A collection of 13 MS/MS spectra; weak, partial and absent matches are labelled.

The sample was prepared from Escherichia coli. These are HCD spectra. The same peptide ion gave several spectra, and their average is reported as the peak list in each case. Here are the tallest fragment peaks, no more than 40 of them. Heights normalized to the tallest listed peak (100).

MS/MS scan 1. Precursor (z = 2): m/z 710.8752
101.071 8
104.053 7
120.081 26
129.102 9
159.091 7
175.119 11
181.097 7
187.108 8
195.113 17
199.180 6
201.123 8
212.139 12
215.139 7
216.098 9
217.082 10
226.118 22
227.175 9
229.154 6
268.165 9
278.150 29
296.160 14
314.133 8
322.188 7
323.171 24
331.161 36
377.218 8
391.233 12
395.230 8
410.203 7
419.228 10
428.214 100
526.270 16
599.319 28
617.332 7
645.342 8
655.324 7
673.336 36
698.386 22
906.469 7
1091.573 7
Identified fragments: {"y1 +R": 175.119, "y2 +F": 322.188, "y7": 906.469, "y9 +GK": 1091.573, "a2": 201.123, "imm F": 120.081}
Peptide matches:
- DLTGKLNEVEFR [strong]
Elemental formula: C62H101N17O21
Matched intensity: 11%
Protein: Phenylalanine--tRNA ligase beta subunit (pheT, P07395)
Residues: 626-637

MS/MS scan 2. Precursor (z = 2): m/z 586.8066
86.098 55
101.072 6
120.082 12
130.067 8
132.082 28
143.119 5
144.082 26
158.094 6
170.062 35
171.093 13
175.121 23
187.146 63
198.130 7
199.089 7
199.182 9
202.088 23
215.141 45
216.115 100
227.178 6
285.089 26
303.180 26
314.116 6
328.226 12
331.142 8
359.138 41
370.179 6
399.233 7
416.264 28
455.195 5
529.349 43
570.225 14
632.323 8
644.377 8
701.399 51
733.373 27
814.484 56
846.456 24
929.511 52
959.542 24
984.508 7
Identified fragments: {"y1 +R": 175.121, "y3 +GA": 303.180, "y4 +I": 416.264, "y5 +I": 529.349, "y6 +D": 644.377, "y7 +G": 701.399, "y8 +L": 814.484, "y9 +D": 929.511, "b2 +(cam)-WD": 359.138, "y1-NH3": 158.094, "a1": 216.115, "a2": 331.142, "II-CO internal": 199.182, "II internal": 227.178, "LGDI internal": 399.233, "imm L/I": 86.098}
Peptide matches:
- (cam)-WDLGDIIGAR [very strong]
Elemental formula: C52H81N15O16
Matched intensity: 54%
Protein: Lysine--tRNA ligase, heat inducible (lysU, P0A8N5)
Residues: 116-125

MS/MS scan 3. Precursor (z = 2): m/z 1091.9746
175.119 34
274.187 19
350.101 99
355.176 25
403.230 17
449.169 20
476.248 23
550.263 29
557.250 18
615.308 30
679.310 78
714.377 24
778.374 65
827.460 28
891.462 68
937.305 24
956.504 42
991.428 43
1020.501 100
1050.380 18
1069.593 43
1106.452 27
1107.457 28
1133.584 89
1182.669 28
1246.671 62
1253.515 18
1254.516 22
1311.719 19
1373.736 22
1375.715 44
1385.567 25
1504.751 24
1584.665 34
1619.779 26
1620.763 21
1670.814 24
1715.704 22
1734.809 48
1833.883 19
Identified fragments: {"y1 +R": 175.119, "y4 +AET": 476.248, "y9": 991.428, "y10 +D": 1106.452, "y11 +F(deam)": 1254.516, "y12 +M": 1385.567, "y14 +AQ": 1584.665, "y15 +M": 1715.704, "y10 13C": 1107.457}
Peptide matches:
- IPAWMAQMF(deam)DGLDDDAETR [strong]
Elemental formula: C94H139N23O33S2
Matched intensity: 18%
Protein: 5,10-methylenetetrahydrofolate reductase (metF, P0AEZ1)
Residues: 231-249

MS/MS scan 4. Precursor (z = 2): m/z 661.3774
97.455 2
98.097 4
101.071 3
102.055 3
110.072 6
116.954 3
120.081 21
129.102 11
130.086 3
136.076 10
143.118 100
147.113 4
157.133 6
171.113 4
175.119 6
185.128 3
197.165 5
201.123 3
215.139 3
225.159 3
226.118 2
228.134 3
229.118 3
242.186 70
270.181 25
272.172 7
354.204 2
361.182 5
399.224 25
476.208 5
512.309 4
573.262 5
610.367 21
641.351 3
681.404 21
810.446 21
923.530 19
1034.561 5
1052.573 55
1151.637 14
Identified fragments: {"y1 +R": 175.119, "y2 +P": 272.172, "y5 +PQL": 610.367, "y6 +A": 681.404, "y7 +E": 810.446, "y8 +L": 923.530, "y9 +E": 1052.573, "y10 +V": 1151.637, "b1 +(cam)-I": 171.113, "b2 +V": 270.181, "b3 +E": 399.224, "b4 +L": 512.309, "b5 +E": 641.351, "y9-H2O": 1034.561, "a1": 143.118, "a2": 242.186, "VE-CO internal": 201.123, "PQ internal": 226.118, "VE internal": 229.118, "imm Q": 101.071, "imm E": 102.055}
Peptide matches:
- (cam)-IVELEAPQLPR [very strong]
Elemental formula: C59H100N16O18
Matched intensity: 80%
Protein: D-methionine-binding lipoprotein MetQ (metQ, P28635)
Residues: 179-189

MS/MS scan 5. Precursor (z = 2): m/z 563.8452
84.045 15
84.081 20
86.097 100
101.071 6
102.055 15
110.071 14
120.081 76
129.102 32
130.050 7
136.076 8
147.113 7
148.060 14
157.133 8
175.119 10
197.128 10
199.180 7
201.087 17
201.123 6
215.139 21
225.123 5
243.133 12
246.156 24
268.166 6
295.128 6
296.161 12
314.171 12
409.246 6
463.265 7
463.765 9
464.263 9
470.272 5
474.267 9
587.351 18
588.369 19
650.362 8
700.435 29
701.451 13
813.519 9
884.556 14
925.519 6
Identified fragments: {"y1 +R": 175.119, "y2 +A": 246.156, "y4 +ID": 474.267, "y5 +L": 587.351, "y6 +L": 700.435, "y7 +I": 813.519, "y8 +A": 884.556, "b2 +EL": 243.133, "b3 +A": 314.171, "b2-H2O": 225.123, "b3-H2O": 296.161, "b4-H2O": 409.246, "a1": 102.055, "a2": 215.139, "imm E-H2O": 84.045, "imm L/I": 86.097}
Peptide matches:
- ELAILLIDAR [very strong]
Elemental formula: C51H91N13O15
Matched intensity: 49%
Protein: Sulfate adenylyltransferase subunit 1 (cysN, P23845)
Residues: 132-141

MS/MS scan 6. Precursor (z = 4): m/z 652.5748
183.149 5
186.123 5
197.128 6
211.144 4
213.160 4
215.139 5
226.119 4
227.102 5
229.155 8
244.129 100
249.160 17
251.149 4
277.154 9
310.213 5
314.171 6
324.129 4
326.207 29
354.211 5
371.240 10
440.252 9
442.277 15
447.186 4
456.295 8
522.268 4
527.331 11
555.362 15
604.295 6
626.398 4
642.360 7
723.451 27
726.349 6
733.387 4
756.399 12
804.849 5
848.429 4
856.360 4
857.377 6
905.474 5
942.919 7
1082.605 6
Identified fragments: {"y3 +PVR": 371.240, "y3 2+": 186.123, "y4 +A": 442.277, "y5 +I": 555.362, "y6 +A": 626.398, "y7 +P": 723.451, "y10 +PFD": 1082.605, "b2 +IY": 277.154, "b16 2+": 942.919, "y3-NH3": 354.211, "a2": 249.160, "SPFD internal": 447.186}
Peptide matches:
- IYIQNVDHCNTHSPFDPAIAPVR [strong]
Elemental formula: C116H175N33O34S
Matched intensity: 31%
Protein: Ribonucleoside-diphosphate reductase 1 subunit alpha (nrdA, P00452)
Residues: 412-434

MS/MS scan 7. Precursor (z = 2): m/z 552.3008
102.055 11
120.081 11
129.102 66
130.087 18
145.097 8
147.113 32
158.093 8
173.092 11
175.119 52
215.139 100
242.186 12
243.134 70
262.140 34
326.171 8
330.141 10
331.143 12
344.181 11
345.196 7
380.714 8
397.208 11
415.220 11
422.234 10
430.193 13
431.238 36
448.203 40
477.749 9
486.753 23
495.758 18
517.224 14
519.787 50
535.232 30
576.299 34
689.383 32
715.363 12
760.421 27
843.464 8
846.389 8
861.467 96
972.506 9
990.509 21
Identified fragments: {"y1 +K": 147.113, "y2 +D": 262.140, "y4 +GE": 448.203, "y5 +K": 576.299, "y6 +L": 689.383, "y6 2+": 345.196, "y7 +A": 760.421, "y7 2+": 380.714, "y8 +T": 861.467, "y8 2+": 431.238, "y9 +E": 990.509, "y9 2+": 495.758, "b2 +LE": 243.134, "b3 +T": 344.181, "b4 +A": 415.220, "y1-H2O": 129.102, "y1-NH3": 130.087, "y4-H2O": 430.193, "y8-H2O": 843.464, "y8-H2O 2+": 422.234, "y9-H2O": 972.506, "y9-H2O 2+": 486.753, "b3-H2O": 326.171, "b4-H2O": 397.208, "a2": 215.139, "TA-CO internal": 145.097, "TA internal": 173.092, "LK internal": 242.186, "imm E": 102.055}
Peptide matches:
- LETALKGEDK [very strong]
Elemental formula: C47H82N12O18
Matched intensity: 79%
Protein: Chaperone protein DnaK (dnaK, P0A6Y8)
Residues: 572-581

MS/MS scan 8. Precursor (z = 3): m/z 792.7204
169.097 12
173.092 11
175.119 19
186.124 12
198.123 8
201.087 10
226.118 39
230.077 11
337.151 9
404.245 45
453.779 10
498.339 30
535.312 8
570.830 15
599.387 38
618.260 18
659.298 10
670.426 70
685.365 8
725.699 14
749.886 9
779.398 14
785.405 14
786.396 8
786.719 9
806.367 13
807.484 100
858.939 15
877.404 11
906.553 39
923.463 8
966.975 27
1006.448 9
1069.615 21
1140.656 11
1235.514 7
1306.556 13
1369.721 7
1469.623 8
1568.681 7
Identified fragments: {"y1 +R": 175.119, "y4 +PLI": 498.339, "y5 +T": 599.387, "y6 +A": 670.426, "y7 +H": 807.484, "y7 2+": 404.245, "y8 +V": 906.553, "y8 2+": 453.779, "y9 +Y": 1069.615, "y9 2+": 535.312, "y10 +A": 1140.656, "y10 2+": 570.830, "y12 +ND": 1369.721, "y12 2+": 685.365, "y13 2+ +E": 749.886, "y14 2+ +A": 785.405, "y15 2+ +F": 858.939, "y16 2+ +E": 923.463, "y17 2+ +S": 966.975, "b2 +AE": 201.087, "a2": 173.092, "parent-H2O 3+": 786.719, "ND internal": 230.077}
Peptide matches:
- AEGK(cm)SEFAENDAYVHATPLIR [very strong]
Elemental formula: C104H158N28O36
Matched intensity: 71%
Protein: Dihydrolipoyllysine-residue acetyltransferase component of pyruvate dehydrogenase complex (aceF, P06959)
Residues: 314-334

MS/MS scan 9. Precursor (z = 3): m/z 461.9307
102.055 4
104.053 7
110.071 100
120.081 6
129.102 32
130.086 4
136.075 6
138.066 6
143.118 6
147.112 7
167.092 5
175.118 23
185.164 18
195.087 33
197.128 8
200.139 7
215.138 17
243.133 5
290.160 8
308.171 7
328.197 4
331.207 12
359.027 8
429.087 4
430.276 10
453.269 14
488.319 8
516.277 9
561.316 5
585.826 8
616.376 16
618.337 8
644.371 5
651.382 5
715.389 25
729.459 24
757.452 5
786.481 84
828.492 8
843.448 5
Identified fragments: {"y1 +R": 175.118, "y3 +GV": 331.207, "y4 +V": 430.276, "y5 +M": 561.316, "y6 +G": 618.337, "y7 +P": 715.389, "y8 +Q": 843.448, "b2 +EL": 243.133, "b6-H2O": 651.382, "a1": 102.055, "a2": 215.138, "AKQ internal": 328.197, "imm M": 104.053}
Peptide matches:
- ELVAKQPGMVGVR [very strong]
Elemental formula: C60H106N18O17S
Matched intensity: 23%
Protein: Iron-sulfur cluster assembly protein SufA (sufA, P77667)
Residues: 30-42

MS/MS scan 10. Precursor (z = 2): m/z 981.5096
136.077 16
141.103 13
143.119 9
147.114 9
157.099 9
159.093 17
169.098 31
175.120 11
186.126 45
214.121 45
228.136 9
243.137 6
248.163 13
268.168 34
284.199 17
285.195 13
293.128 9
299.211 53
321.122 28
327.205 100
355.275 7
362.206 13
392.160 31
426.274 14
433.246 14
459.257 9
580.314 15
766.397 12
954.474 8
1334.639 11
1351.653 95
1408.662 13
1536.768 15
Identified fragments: {"y1 +K": 147.114, "y2 +T": 248.163, "y3 +N": 362.206, "y4 +A": 433.246, "y5 +F": 580.314, "y6 +W": 766.397, "y8 +ST": 954.474, "y11 +PWN": 1351.653, "y11-NH3": 1334.639, "a2": 243.137, "imm W": 159.093}
Peptide matches:
- (succ)-LGIVKPWNSTWFANTK [very strong]
Elemental formula: C93H136N22O25
Matched intensity: 29%
Protein: Small ribosomal subunit protein uS3 (rpsC, P0A7V3)
Residues: 12-27

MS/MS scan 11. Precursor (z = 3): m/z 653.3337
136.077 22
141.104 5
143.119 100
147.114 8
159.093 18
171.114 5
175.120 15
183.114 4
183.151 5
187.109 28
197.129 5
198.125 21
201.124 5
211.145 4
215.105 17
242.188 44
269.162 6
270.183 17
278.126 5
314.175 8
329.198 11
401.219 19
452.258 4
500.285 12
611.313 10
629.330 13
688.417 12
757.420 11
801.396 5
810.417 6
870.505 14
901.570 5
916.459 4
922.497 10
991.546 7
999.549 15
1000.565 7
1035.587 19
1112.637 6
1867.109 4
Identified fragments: {"y1 +R": 175.120, "y3 +PE": 401.219, "y4 +V": 500.285, "y5 +E": 629.330, "y6 +K": 757.420, "y7 +L": 870.505, "y8 +E": 999.549, "y9 +L": 1112.637, "y14 2+": 801.396, "b1 +(cam)-I": 171.114, "y5-H2O": 611.313, "a1": 143.119, "a2": 329.198, "VP internal": 197.129, "LK internal": 242.188, "ALE internal": 314.175, "imm W": 159.093, "y8 13C": 1000.565}
Peptide matches:
- (cam)-IWDSTDALELKEVPER [very strong]
Elemental formula: C86H136N22O30
Matched intensity: 59%
Protein: Dihydrolipoyl dehydrogenase (lpdA, P0A9P0)
Residues: 162-177

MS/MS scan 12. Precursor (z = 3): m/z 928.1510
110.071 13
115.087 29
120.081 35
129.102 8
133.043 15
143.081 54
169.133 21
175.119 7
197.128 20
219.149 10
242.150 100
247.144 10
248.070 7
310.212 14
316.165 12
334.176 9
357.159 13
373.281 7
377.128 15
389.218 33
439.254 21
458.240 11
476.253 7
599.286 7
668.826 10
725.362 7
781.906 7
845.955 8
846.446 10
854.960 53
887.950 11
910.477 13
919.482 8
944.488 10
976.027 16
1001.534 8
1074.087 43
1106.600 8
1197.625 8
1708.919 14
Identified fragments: {"y3 +IIK": 373.281, "y7 2+": 439.254, "y9 +TQ": 1106.600, "y15": 1708.919, "y15 2+": 854.960, "y16 2+ +E": 919.482, "y17 2+ +L": 976.027, "y19 2+ +PV": 1074.087, "y21 2+ +SC(cam)": 1197.625, "b1 +(carb)-V": 143.081, "b2 +V": 242.150, "b3 +F": 389.218, "b4 +S": 476.253, "y1-H2O": 129.102, "y15-H2O 2+": 845.955, "y15-NH3 2+": 846.446, "y16-H2O 2+": 910.477, "b4-H2O": 458.240, "a1": 115.087, "PV-CO internal": 169.133, "PV internal": 197.128, "VF-CO internal": 219.149, "VF internal": 247.144, "SC(cam) internal": 248.070, "PVL internal": 310.212, "VFS-H2O internal": 316.165, "VFS internal": 334.176, "C(cam)PV internal": 357.159, "imm H": 110.071, "imm F": 120.081, "imm C(cam)": 133.043}
Peptide matches:
- (carb)-VVFSC(cam)PVLEPTGPLHTQFGYHIIK [strong]
Elemental formula: C130H196N32O34S
Matched intensity: 89%
Protein: Peptidyl-prolyl cis-trans isomerase C (ppiC, P0A9L5)
Residues: 65-88

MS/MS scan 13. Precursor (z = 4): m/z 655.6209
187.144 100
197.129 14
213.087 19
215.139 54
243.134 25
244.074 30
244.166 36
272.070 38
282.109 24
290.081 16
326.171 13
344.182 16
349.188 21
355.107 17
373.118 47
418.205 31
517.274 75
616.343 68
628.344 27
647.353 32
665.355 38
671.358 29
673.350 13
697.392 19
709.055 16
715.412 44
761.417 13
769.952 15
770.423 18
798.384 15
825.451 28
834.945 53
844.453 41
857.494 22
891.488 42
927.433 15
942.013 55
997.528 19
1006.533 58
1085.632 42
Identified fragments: {"y14 2+": 825.451, "b2 +EL": 243.134, "b6": 647.353, "b8 +PL": 857.494, "b17-NH3 2+": 891.488, "a2": 215.139}
Peptide matches:
- ELHPVAPLLDNLTSALNKVYQRK [weak]